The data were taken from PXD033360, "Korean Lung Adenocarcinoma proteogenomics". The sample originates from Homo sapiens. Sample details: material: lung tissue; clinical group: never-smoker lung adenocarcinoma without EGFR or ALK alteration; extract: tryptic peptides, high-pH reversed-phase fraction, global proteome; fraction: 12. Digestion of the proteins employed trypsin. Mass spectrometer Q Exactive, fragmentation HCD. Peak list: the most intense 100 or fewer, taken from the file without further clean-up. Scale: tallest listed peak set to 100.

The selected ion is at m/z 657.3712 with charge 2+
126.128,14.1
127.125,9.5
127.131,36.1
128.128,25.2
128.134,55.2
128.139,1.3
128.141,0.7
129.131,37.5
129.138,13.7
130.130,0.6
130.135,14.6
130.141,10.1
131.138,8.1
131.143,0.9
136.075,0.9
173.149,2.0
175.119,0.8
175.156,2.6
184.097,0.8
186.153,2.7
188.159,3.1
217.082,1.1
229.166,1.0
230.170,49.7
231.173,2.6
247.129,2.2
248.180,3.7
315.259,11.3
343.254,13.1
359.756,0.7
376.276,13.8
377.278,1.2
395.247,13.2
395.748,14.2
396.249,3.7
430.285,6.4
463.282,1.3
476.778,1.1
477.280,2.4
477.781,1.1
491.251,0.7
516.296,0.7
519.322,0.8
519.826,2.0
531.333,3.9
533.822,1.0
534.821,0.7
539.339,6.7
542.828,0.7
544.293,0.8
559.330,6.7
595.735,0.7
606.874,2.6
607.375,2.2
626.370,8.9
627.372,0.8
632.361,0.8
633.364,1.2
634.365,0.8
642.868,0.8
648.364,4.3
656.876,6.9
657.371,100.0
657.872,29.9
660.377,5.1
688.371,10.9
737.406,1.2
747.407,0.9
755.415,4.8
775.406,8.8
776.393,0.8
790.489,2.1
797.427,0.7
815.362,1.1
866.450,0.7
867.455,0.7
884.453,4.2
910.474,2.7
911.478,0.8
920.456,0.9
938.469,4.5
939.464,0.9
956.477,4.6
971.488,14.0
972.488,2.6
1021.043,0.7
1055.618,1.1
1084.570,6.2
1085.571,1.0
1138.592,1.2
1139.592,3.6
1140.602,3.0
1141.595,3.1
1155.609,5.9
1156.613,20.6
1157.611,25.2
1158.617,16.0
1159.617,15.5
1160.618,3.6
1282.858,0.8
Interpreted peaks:
- tag reporter, 126.13
- tag reporter, 127.13
- tag reporter, 127.13
- tag reporter, 128.13
- tag reporter, 128.13
- tag reporter, 128.14
- tag reporter, 128.14
- tag reporter, 129.13
- tag reporter, 129.14
- tag reporter, 130.13
- tag reporter, 130.14
- tag reporter, 130.14
- tag reporter, 131.14
- tag reporter, 131.14
- immonium Y, 136.08
- intact tag, 230.17
- intact tag+i, 231.17
- a1, 315.26
- b1, 343.25
- y1, 376.28
- y1+i, 377.28
- b2, 430.29
- a3, 531.33
- y2, 539.34
- b3, 559.33
- y3, 626.37
- y3+i, 627.37
- p-H2O(2+), 648.36
- p(2+), 657.37
- p(2+)+i, 657.87
- a4, 660.38
- b4, 688.37
- y4-H2O, 737.41
- a5, 747.41
- y4, 755.42
- b5, 775.41
- y5-H2O, 866.45
- y5-H2O+i, 867.46
- y5, 884.45
- a6, 910.47
- a6+i, 911.48
- b6-H2O, 920.46
- b6, 938.47
- y6, 971.49
- y6+i, 972.49
Peptide call: [TMT6plex]-LSEESYK[TMT6plex]
Certainty: very high
Competing matches: none in contention
Bonds covered: 6 of 6 | Observed mass: 1312.728 Da | Peptide ends: one end was not made by the enzyme | Order taken from the database: none